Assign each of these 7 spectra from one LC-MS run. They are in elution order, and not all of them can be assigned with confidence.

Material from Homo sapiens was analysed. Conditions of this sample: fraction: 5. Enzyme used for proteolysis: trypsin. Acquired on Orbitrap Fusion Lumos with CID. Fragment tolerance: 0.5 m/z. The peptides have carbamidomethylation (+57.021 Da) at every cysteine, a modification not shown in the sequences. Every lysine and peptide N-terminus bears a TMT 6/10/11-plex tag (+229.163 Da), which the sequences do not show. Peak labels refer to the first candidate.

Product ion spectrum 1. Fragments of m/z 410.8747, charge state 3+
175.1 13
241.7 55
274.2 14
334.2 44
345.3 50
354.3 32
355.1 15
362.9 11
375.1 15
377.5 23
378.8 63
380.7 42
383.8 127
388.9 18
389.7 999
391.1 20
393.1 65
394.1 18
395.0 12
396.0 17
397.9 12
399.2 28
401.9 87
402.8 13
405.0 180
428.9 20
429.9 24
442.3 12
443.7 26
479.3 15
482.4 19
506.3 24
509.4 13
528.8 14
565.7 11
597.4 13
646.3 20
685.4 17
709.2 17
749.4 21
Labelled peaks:
y3	345.3
y4²⁺	241.7
b2	506.3
b4	749.4
b5²⁺	443.7
y6-H2O²⁺	354.3
parent-H2O³⁺	405.0
Proposed peptides: {"M[Oxidation]EQDHAVR": 0.99}
Molecular formula: C47[13C]4H84N15[15N]O17S; Bond coverage: 3 of 7; Protein match: Serine/threonine-protein kinase 10 (STK10, O94804)

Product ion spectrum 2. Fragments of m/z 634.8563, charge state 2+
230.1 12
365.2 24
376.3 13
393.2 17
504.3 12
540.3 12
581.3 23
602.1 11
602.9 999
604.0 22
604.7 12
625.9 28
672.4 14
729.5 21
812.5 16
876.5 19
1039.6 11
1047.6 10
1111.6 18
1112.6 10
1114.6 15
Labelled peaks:
y1	376.3
y3	504.3
y6	729.5
b1	393.2
parent-H2O²⁺	625.9
Proposed peptides: {"YM[Oxidation]GPAGAK": 0.90}
Molecular formula: C51[13C]8H95N11[15N]2O15S; Bond coverage: 4 of 7; Protein match: DNA mismatch repair protein Msh2 (MSH2, P43246)

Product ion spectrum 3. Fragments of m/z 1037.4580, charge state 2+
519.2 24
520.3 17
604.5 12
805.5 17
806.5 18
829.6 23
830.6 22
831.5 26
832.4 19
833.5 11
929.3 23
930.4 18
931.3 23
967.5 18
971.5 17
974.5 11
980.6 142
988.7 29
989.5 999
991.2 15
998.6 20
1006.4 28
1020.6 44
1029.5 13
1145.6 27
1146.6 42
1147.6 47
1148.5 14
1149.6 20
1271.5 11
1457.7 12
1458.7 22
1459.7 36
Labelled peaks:
y4	519.2
y8	929.3
b9	1145.6
y8-H3PO4	831.5
b13-H3PO4	1457.7
Proposed peptides: {"TSSVSNPQDSVGS[Phospho]PCSR": 0.65, "TSSVSNPQDS[Phospho]VGSPCSR": 0.20}
Too few site-determining ions to place the modification firmly.
Protein match: Paxillin (PXN, P49023)

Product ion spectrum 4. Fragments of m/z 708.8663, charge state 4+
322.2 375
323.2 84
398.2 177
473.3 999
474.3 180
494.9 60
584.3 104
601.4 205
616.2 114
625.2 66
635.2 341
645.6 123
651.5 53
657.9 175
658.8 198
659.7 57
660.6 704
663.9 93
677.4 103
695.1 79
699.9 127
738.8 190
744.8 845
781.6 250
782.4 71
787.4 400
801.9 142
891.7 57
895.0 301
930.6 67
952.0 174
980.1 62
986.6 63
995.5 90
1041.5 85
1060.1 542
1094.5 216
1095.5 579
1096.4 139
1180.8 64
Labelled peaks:
y2	473.3
y3	601.4
y6	930.6
y10²⁺	616.2
b7²⁺	625.2
b8²⁺	660.6
b10²⁺	744.8
b11²⁺	801.9
b13²⁺	895.0
b15²⁺	952.0
b16²⁺	995.5
b17²⁺	1060.1
b19²⁺	1180.8
y3-NH3	584.3
b16-H2O²⁺	986.6
y12-H2O²⁺ or b9-H2O²⁺	699.9
y2+i	474.3
Proposed peptides: {"KDENESSAPADGEGGSELQPK": 0.99}
Molecular formula: C110[13C]12H197N28[15N]3O45; Bond coverage: 10 of 20; Protein match: Telomeric repeat-binding factor 2 (TERF2, Q15554)

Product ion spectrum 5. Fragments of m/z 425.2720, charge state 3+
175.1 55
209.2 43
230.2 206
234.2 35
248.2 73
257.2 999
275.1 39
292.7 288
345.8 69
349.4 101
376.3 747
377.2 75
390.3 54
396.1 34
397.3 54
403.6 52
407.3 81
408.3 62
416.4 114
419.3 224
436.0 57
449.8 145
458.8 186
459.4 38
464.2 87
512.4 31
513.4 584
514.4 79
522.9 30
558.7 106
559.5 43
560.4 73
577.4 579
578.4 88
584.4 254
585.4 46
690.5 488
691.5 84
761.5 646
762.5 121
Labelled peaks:
y1	376.3
y2	513.4
y2²⁺	257.2
y3	584.4
y3²⁺	292.7
y4²⁺	349.4
b2	464.2
b3	577.4
b4	690.5
b4²⁺	345.8
b5	761.5
b6²⁺	449.8
parent-H2O³⁺	419.3
y1+i	377.2
y2+i	514.4
b3+i	578.4
y3+i	585.4
b4+i	691.5
b5+i	762.5
Proposed peptides: {"AYILAHK": 0.99}
Molecular formula: C55[13C]8H102N12[15N]2O13; Bond coverage: 5 of 6; Protein match: Nucleoside diphosphate kinase 6 (NME6, O75414)

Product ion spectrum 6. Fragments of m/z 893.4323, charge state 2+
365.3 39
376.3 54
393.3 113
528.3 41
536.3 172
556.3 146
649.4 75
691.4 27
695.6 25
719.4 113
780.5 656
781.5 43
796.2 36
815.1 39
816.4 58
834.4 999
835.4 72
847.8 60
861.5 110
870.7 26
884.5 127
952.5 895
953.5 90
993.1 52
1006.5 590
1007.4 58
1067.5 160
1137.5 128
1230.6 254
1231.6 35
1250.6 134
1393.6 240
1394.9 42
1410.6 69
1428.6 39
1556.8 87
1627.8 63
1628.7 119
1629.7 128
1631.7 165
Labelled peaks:
y1	376.3
y2	536.3
y3	649.4
y4	780.5
y6	952.5
y7	1067.5
y8	1230.6
y9	1393.6
b1	393.3
b2	556.3
b3	719.4
b4	834.4
b6	1006.5
b7	1137.5
b8	1250.6
b9	1410.6
b4-H2O	816.4
a1	365.3
a2	528.3
a3	691.4
parent-H2O²⁺	884.5
y4+i	781.5
b4+i	835.4
y6+i	953.5
b6+i	1007.4
y8+i	1231.6
Proposed peptides: {"YYYDGDMICK": 0.99}
Molecular formula: C75[13C]8H122N14[15N]2O23S2; Bond coverage: 8 of 9; Protein match: GA-binding protein alpha chain (GABPA, Q06546)

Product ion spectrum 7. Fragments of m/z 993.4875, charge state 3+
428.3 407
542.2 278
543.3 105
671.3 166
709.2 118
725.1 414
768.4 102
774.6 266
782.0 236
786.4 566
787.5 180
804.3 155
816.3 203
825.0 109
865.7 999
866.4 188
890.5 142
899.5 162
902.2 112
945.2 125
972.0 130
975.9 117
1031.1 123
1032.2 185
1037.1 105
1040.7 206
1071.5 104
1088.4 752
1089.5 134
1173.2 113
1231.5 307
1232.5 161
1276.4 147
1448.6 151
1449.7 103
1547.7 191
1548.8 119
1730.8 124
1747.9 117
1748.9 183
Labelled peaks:
y4	428.3
y5	542.2
y6	671.3
y7	786.4
y8	899.5
y10	1071.5
y11	1231.5
b6	890.5
b11	1448.6
b11²⁺	725.1
b12	1547.7
b12²⁺	774.6
b13²⁺	825.0
b14	1747.9
b17²⁺	1040.7
b21²⁺	1276.4
b14-NH3	1730.8
b14-H2O²⁺	865.7
b18-H2O²⁺	1088.4
y5+i	543.3
y7+i	787.5
y11+i	1232.5
b11+i	1449.7
b12+i	1548.8
Proposed peptides: {"DAIMETMADQIVTVCATLDENPGVR": 0.90}
Molecular formula: C121[13C]4H209N32[15N]O44S3; Bond coverage: 11 of 24; Protein match: Syntaxin-binding protein 3 (STXBP3, O00186)